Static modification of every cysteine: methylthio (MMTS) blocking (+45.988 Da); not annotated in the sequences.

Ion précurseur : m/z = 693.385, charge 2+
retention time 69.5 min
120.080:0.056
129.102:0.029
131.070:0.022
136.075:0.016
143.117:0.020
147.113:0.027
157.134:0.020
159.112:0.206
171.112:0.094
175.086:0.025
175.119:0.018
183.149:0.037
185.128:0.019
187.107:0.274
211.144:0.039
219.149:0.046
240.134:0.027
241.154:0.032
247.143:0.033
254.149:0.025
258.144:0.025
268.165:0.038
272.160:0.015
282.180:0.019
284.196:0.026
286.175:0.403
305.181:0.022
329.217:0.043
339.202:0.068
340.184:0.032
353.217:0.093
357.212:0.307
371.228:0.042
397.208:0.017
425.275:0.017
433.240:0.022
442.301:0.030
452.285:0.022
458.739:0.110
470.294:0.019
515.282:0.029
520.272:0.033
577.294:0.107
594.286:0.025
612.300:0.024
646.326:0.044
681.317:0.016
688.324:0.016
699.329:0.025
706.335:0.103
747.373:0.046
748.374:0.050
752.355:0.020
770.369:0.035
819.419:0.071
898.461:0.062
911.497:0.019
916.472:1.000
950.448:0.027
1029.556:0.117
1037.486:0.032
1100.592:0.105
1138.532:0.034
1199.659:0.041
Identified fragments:
916.472 → y9
286.175 → b3
357.212 → b4
187.107 → b2
159.112 → a2
1029.556 → y10
458.739 → y9^2
577.294 → y6
1100.592 → y11
706.335 → y7
171.112 → int. VA
819.419 → y8
339.202 → b4-H2O
898.461 → y9-H2O
329.217 → a4
1199.659 → y12
211.144 → int. LP
268.165 → b3-H2O
183.149 → int. LP-CO
520.272 → y5
340.184 → int. PLE
442.301 → a5
129.102 → y1-H2O
515.282 → y10^2
147.113 → y1
284.196 → int. VAL
612.300 → int. PLEGSQ
433.240 → y4
305.181 → y3
452.285 → b5-H2O
157.134 → int. AL-CO
143.117 → int. VA-CO
282.180 → int. ALP
470.294 → b5
185.128 → int. AL
397.208 → int. PLEG
688.324 → y7-H2O
Likeliest peptide: SVVALPLEGSQSAK
Match probability: 99%
Molecular formula: C60H104N16O21
Calculated monoisotopic mass: 1384.7562 Da
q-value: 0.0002
Protein's organism: Marchantia polymorpha
Termini: one end was not made by the enzyme

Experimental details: Sampled organism(s): Marchantia polymorpha. Digestion: trypsin. Instrument used: Orbitrap Exploris 480. Fragmentation used: HCD.